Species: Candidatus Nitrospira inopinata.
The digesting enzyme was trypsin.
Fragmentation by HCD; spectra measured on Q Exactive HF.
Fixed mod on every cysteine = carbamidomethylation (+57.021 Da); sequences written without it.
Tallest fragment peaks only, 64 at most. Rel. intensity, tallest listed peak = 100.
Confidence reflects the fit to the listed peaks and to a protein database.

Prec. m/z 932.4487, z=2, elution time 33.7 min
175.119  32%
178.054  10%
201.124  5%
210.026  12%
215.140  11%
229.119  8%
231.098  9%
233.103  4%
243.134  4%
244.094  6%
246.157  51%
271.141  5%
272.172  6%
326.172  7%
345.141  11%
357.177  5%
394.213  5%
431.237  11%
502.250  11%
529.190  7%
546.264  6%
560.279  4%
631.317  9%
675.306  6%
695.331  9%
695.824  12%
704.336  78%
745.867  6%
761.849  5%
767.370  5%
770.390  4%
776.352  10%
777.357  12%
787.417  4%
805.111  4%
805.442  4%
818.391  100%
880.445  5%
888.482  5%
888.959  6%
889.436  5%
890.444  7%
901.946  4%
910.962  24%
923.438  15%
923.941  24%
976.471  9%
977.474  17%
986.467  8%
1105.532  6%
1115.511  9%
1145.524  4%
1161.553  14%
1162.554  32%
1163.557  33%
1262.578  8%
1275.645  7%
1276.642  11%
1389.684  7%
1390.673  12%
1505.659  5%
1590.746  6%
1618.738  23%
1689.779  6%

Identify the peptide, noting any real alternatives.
{"LDLDQFESERANAEAR": 0.99}

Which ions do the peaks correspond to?
175.119 y1
246.157 y2
560.279 y5
631.317 y6
787.417 y7
502.250 y9^2+
704.336 y12^2+
761.849 y13^2+
818.391 y14^2+
229.119 b2
1618.738 b14
1689.779 b15
770.390 y7-NH3
986.467 y9-NH3
1115.511 y10-NH3
1262.578 y11-NH3
695.331 y12-H2O^2+
695.824 y12-NH3^2+
1505.659 y13-NH3
201.124 a2
1590.746 a14
923.438 precursor-H2O^2+
923.941 precursor-NH3^2+
244.094 internal DQ
357.177 internal LDQ

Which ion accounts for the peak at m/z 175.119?
The ion at m/z 175.119 is y1, corresponding to the last residue (R), charge 1+.

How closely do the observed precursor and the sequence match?
The m/z should be 932.4452 in theory, so the error is +3.7 ppm.